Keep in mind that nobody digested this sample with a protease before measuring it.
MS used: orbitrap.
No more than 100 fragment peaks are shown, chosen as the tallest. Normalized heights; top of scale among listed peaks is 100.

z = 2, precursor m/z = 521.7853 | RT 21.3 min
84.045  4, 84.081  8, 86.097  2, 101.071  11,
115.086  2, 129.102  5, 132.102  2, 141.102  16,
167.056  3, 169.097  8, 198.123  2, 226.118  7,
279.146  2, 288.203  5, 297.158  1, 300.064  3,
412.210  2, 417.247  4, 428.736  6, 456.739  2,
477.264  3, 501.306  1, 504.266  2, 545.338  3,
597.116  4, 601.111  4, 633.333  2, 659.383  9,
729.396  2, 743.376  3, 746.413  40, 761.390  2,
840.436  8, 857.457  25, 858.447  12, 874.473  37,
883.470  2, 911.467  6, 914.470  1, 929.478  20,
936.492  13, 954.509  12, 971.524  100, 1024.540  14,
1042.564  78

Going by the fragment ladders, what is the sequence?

Precursor at m/z 521.7853 and 2+, hence neutral mass 1041.556 Da.

For the y series, read from the C-terminus and start from water plus a proton (19.018):
y1 132.102: +113.084 = L/I
y2 288.203: +156.101 = R
y3 417.247: +129.044 = E
y4 545.338: +128.091 = K
y5 659.383: +114.045 = N
y6 746.413: +87.030 = S
y7 874.473: +128.060 = Q
y8 971.524: +97.051 = P
Taking the last y ion from MH+ leaves 71.04 = A

b ladder, read from the N-terminal end, beginning with a proton (1.007):
b2 169.097: +168.090 = possibly A + P
b3 297.158: +128.061 = Q
b 911.467: +614.309 = an unassigned stretch
MH+ less water exceeds the last b ion by 113.09, corresponding to L/I

Calculated mass 1041.557 Da; matched peptide APQSNKERL. The masses do not tell L from I, so that choice is not read from the ladders.

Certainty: near certain
Marked peaks: 132.102 y1; 288.203 y2; 417.247 y3; 545.338 y4; 659.383 y5; 746.413 y6; 874.473 y7; 971.524 y8; 169.097 b2; 297.158 b3; 911.467 b8; 729.396 y6-NH3; 857.457 y7-NH3; 428.736 y7-H2O 2+; 954.509 y8-NH3; 477.264 y8-H2O 2+; 279.146 b3-H2O; 141.102 a2; 883.470 a8; 1042.564 p; 198.123 internal PQ-CO; 226.118 internal PQ; 84.045 imm. E-H2O; 84.081 imm. K-NH3; 86.097 imm. L/I; 101.071 imm. Q